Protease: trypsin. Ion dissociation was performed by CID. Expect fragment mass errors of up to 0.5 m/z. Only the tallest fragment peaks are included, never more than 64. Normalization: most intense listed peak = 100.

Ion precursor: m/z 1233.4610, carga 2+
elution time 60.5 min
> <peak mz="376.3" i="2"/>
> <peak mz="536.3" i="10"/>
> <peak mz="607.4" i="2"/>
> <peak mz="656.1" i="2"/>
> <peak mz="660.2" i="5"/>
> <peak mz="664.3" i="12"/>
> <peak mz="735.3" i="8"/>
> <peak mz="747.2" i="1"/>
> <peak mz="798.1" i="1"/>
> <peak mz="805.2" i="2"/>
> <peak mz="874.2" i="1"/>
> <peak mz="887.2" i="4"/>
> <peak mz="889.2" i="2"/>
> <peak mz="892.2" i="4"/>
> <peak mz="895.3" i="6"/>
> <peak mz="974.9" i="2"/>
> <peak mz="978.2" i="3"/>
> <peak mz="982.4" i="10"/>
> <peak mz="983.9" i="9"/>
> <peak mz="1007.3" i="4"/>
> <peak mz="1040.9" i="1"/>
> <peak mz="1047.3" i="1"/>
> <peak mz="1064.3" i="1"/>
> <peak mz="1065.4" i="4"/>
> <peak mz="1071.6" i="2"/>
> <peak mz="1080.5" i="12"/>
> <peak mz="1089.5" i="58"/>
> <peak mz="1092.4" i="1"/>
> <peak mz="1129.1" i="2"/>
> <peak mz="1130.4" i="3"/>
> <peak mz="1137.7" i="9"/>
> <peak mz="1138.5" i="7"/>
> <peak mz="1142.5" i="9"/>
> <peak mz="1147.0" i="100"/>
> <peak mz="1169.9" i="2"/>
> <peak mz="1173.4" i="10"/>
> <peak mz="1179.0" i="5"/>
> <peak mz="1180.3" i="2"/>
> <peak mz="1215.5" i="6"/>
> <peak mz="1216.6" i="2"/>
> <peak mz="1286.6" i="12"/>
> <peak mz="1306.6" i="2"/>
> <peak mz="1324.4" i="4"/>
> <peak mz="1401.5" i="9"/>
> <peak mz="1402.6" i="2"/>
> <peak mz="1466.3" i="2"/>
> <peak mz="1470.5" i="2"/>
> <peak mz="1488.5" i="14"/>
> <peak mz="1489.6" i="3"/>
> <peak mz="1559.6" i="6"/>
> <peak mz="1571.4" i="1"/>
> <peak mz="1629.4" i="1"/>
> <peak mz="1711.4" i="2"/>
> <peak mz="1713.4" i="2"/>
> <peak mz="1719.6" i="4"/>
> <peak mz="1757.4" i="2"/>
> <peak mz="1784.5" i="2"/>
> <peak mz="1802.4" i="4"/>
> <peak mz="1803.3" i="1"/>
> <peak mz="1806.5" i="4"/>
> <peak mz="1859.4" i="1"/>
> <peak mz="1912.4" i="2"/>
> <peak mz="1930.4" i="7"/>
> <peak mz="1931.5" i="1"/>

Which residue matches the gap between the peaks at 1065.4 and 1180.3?
The observed gap, 114.9, agrees with the residue mass of aspartate (D), 115.0.

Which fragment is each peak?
{"536.3": "y2", "607.4": "y3", "660.2": "b5", "664.3": "y4", "735.3": "y5", "747.2": "b6", "889.2": "b7-H2O", "895.3": "y6", "978.2": "b8", "982.4": "y7", "983.9": "y16²⁺", "1047.3": "b9-H2O", "1065.4": "b9", "1080.5": "y18-H2O²⁺", "1089.5": "y18²⁺", "1137.7": "y19-H2O²⁺", "1142.5": "y8", "1147.0": "y19²⁺", "1180.3": "b10", "1286.6": "y10", "1324.4": "b12", "1401.5": "y11", "1402.6": "y11 isotope", "1466.3": "b13-H2O", "1470.5": "y12-H2O", "1488.5": "y12", "1489.6": "y12 isotope", "1559.6": "y13", "1571.4": "b14", "1719.6": "y14", "1784.5": "b16-H2O", "1802.4": "b16", "1803.3": "b16 isotope", "1806.5": "y15", "1930.4": "b18", "1931.5": "b18 isotope"}

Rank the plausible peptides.
[+42.0106]-MDPNC[+57.0215]SC[+57.0215]ASDGSC[+57.0215]SC[+57.0215]AGAC[+57.0215]K[+229.1629]
Confidence in the match: almost certain, 99%
Alternative assignments: none found

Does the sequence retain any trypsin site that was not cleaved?
There are none.